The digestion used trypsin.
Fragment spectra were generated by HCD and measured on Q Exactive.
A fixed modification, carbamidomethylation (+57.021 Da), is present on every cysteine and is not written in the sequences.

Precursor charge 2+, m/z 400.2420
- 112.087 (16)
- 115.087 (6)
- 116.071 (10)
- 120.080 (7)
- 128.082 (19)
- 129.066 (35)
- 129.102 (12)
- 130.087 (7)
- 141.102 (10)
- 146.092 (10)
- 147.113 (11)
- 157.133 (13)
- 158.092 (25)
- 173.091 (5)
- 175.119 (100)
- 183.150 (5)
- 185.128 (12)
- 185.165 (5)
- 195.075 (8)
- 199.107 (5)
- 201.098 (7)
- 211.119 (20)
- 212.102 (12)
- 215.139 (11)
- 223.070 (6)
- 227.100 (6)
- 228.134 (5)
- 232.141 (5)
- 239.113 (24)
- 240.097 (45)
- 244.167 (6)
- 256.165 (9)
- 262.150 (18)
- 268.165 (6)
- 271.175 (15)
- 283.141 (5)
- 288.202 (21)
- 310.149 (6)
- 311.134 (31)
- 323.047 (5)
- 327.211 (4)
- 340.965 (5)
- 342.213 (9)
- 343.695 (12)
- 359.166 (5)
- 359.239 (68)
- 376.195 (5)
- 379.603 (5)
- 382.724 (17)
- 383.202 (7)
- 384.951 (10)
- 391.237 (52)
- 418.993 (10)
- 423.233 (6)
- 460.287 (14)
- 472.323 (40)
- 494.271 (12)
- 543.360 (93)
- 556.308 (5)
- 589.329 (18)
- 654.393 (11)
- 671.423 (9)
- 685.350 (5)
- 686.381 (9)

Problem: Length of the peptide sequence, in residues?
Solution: Peptide length = 7 residues.

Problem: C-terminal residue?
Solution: Arginine, R.

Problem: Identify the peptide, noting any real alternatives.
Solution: QQALALR (confidence 0.98)

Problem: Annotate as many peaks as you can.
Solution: imm R-NH3 = 112.087 | AL-CO internal = 157.133 | y1-NH3 = 158.092 | y1 = 175.119 | AL internal = 185.128 | b2-H2O = 239.113 | b2-NH3 = 240.097 | ALA internal = 256.165 | y2-NH3 = 271.175 | y2 = 288.202 | b3-H2O = 310.149 | b3-NH3 = 311.134 | y3-NH3 = 342.213 | y3 = 359.239 | parent-H2O++ = 391.237 | b4-H2O = 423.233 | y4 = 472.323 | b5-H2O = 494.271 | y5 = 543.360 | y6-NH3 = 654.393 | y6 = 671.423

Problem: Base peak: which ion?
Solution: m/z 175.119 corresponds to y1, i.e. the last residue (R), charge 1+.

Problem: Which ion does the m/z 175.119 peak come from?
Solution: m/z 175.119 corresponds to y1, i.e. the last residue (R), charge 1+.

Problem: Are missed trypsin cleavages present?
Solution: Zero missed sites.

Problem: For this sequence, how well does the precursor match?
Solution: A theoretical m/z of 400.2429 puts the error at -2.2 ppm.